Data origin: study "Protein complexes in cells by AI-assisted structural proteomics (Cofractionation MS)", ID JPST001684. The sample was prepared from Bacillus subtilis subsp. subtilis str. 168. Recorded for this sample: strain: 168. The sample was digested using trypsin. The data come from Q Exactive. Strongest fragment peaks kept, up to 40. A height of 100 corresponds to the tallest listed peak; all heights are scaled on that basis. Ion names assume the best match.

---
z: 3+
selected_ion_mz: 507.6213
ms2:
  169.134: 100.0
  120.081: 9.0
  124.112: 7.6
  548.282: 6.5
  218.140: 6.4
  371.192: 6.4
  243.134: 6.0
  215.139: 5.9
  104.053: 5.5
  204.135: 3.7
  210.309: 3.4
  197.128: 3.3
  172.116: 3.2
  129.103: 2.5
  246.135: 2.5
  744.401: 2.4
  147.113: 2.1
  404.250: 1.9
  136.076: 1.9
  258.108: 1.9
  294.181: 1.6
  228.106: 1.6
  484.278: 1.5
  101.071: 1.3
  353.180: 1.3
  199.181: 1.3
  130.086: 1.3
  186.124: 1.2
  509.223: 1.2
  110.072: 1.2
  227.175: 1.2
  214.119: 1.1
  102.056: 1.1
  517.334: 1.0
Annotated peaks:
ion	m/z
y(1) +K	147.113
y(2) +G	204.135
y(4) +SI	404.250
y(5) +L	517.334
b(4)	548.282
b(6) +PV	744.401
y(1)-H2O	129.103
y(1)-NH3	130.086
y(2)-H2O	186.124
a(1)	102.056
imm M	104.053
imm Y	136.076
Proposed sequence: ERYVPVM(+15.99)LLSIGK
ID confidence: 0.80
Other contenders: ERYVPVM(+15.99)LISIGK (confidence 0.10)
These differ only by I and L, which have the same mass.
Precursor neutral mass: 1519.842 Da